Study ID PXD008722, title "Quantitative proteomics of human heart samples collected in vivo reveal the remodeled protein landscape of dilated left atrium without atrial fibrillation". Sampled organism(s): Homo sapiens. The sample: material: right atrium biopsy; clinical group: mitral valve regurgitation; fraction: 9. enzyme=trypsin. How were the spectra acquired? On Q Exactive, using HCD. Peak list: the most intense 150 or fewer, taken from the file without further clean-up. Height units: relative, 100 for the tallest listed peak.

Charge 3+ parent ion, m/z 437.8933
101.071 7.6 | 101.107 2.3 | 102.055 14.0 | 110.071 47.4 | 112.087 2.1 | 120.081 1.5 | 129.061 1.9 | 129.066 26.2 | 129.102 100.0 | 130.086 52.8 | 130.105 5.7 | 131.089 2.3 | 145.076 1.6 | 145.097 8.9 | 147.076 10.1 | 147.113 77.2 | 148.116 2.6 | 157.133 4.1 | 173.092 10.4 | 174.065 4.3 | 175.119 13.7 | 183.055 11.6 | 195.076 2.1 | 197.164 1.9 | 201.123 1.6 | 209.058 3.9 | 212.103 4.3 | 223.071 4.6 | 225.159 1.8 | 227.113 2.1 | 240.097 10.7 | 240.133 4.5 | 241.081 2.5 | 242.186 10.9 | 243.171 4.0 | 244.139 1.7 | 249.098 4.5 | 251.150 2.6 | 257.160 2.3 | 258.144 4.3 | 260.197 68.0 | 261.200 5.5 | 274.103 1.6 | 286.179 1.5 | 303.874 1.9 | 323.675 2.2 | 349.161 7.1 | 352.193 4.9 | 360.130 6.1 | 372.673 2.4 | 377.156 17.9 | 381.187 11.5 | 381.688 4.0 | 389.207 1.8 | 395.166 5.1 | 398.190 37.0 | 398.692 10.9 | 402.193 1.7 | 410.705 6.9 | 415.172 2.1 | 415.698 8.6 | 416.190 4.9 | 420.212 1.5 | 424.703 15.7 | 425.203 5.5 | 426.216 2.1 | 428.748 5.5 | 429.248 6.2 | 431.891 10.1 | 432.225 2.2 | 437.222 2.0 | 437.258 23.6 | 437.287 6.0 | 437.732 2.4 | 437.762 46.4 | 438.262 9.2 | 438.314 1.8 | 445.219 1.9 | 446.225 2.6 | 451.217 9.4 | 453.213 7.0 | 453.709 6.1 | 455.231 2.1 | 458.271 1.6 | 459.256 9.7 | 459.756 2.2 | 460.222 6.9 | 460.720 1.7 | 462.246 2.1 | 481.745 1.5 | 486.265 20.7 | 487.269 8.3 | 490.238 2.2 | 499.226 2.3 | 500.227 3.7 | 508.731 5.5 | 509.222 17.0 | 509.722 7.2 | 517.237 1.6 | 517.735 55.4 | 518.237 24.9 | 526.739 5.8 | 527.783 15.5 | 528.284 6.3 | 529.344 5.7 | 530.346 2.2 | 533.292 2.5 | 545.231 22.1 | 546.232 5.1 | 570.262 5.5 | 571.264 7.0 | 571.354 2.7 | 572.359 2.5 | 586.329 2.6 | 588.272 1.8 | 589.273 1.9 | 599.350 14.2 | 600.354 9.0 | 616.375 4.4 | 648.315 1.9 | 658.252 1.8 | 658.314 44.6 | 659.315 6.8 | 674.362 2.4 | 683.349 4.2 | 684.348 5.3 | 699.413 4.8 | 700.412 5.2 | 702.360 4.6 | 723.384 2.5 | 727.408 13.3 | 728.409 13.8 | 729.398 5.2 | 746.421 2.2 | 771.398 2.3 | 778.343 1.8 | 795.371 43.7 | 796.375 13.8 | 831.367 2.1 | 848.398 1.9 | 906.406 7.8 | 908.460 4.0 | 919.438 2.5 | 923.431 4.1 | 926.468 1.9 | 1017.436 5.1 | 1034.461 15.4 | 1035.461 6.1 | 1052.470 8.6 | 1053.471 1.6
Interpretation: EQHLRDSADLK
ID confidence: 99%
Runners-up: n/a
Chemical formula: C54H90N18O20
Calculated monoisotopic mass: 1310.6579 Da
Error: +0.1 ppm
Explained intensity: 48%
Bonds covered: 6 of 10
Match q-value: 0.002
Neutral mass: 1310.658 Da
Fragment ions: 147.113 y(1), 260.197 y(2), 533.292 y(5), 648.315 y(6), 459.256 y(8) 2+, 527.783 y(9) 2+, 352.193 y(9) 3+, 395.166 b(3), 1052.470 b(9), 526.739 b(9) 2+, 129.102 y(1)-H2O, 130.086 y(1)-NH3, 242.186 y(2)-H2O, 243.171 y(2)-NH3, 258.144 y(5)-H2O 2+, 240.097 b(2)-H2O, 241.081 b(2)-NH3, 377.156 b(3)-H2O, 490.238 b(4)-H2O, 323.675 b(5)-H2O 2+, 381.187 b(6)-H2O 2+, 848.398 b(7)-H2O, 424.703 b(7)-H2O 2+, 919.438 b(8)-H2O, 460.222 b(8)-H2O 2+, 1034.461 b(9)-H2O, 517.735 b(9)-H2O 2+, 102.055 a(1), 431.891 precursor-H2O 3+, 251.150 int(HL), 274.103 int(DSA), 101.071 imm Q, 101.107 imm K, 110.071 imm H, 112.087 imm R-NH3, 130.105 y(1)-H2O iso1, 131.089 y(1)-NH3 iso1, 148.116 y(1) iso1, 261.200 y(2) iso1, 381.688 b(6)-H2O 2+ iso1, 425.203 b(7)-H2O 2+ iso1, 432.225 precursor-H2O 3+ iso1, 459.756 y(8) 2+ iso1, 460.720 b(8)-H2O 2+ iso1, 518.237 b(9)-H2O 2+ iso1, 528.284 y(9) 2+ iso1, 1035.461 b(9)-H2O iso1, 1053.471 b(9) iso1